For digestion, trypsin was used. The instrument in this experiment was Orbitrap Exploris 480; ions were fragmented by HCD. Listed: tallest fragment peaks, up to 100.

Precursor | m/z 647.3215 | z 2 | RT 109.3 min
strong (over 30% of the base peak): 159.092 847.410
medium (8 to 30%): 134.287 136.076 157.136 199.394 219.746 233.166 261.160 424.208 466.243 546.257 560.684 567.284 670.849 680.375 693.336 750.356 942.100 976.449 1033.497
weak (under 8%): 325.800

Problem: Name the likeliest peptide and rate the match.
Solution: FLWPGFGENAR - confident, 99%

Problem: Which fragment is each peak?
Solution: 159.092 (Imm-W) | 233.166 (a2) | 261.160 (b2) | 424.208 (y8++) | 546.257 (y5) | 693.336 (y6) | 750.356 (y7) | 847.410 (y8) | 1033.497 (y9)

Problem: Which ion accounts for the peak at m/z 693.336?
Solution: The annotation at m/z 693.336 is y6, which stands for the last 6 residues (FGENAR), charge 1+.